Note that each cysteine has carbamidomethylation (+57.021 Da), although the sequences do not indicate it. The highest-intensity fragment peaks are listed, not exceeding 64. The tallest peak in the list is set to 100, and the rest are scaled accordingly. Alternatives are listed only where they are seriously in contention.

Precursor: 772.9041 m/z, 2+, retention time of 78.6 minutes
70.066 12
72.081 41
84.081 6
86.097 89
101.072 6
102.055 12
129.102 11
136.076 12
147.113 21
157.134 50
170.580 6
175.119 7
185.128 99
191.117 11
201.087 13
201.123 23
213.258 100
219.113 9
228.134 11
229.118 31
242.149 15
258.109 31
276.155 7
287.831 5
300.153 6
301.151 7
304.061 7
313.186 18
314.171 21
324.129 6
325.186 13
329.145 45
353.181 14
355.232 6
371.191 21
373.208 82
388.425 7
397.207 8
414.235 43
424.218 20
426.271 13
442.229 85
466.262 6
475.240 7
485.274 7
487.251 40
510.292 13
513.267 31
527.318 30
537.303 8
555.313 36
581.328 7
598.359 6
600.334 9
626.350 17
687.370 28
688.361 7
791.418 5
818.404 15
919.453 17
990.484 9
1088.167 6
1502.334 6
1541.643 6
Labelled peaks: 147.11 -> y1, 276.16 -> y2, 373.21 -> y3, 487.25 -> y4, 600.33 -> y5, 687.37 -> y6, 818.40 -> y7, 919.45 -> y8, 990.48 -> y9, 185.13 -> b2, 314.17 -> b3, 371.19 -> b4, 442.23 -> b5, 555.31 -> b6, 626.35 -> b7, 129.10 -> y1-H2O, 353.18 -> b4-H2O, 424.22 -> b5-H2O, 537.30 -> b6-H2O, 157.13 -> a2, 414.24 -> a5, 527.32 -> a6, 598.36 -> a7, 201.09 -> internal AE, 201.12 -> internal SI, 228.13 -> internal IN, 242.15 -> internal GAL, 258.11 -> internal AEG, 313.19 -> internal GALA, 325.19 -> internal INP, 329.15 -> internal AEGA, 70.07 -> immonium P, 84.08 -> immonium K-NH3, 86.10 -> immonium L/I, 102.06 -> immonium E
Sequence: IAEGALATMSINPEK
Confidence: 99%
Mods: none; Mass error: +1.3 ppm; Share of listed intensity explained: 72%; Bond coverage: 13 of 14; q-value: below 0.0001; Protein: Argininosuccinate lyase (CNAG_02825, J9VHI3); Protein's organism: Cryptococcus neoformans; Precursor neutral mass: 1543.794 Da; Residues the ladder does not order: I1-A2

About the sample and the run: The specimen is from Cryptococcus neoformans VNI. Sample details: strain: clinical isolate 2807 (VNI); material: cytoplasmic protein extract of yeast cells; medium: minimal medium. enzyme=trypsin. The mass spectrometer used for acquisition was Q Exactive HF.